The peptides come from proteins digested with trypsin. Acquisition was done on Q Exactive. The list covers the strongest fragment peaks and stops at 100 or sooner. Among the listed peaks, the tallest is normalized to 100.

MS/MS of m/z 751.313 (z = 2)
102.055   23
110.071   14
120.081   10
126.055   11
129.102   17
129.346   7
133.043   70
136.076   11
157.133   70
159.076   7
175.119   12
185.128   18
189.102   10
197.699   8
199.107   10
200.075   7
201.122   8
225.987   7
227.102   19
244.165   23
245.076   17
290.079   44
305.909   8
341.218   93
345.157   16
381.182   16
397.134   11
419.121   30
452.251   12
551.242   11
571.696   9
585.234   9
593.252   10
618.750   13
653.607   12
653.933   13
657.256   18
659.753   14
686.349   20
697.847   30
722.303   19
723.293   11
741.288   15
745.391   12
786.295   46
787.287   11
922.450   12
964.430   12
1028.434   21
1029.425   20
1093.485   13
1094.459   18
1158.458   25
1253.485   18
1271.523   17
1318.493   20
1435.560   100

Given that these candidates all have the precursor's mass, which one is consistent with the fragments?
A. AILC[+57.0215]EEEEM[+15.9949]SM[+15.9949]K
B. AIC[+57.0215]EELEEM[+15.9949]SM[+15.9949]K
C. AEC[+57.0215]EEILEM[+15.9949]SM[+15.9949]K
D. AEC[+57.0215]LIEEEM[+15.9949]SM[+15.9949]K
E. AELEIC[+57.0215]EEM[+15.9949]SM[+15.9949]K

Option B. Matched b and y ions: 4 for A, 6 for B, 2 for C, 4 for D and 3 for E.

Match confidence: almost certain
Fragment assignments: y3 381.182, y5 657.256, y6 786.295, y8 1028.434, b2 185.128, b3 345.157, y1-H2O 129.102, y6-CH4SO 722.303, y8-CH4SO 964.430, b5-H2O 585.234, a2 157.133, E immonium 102.055, C(cam) immonium 133.043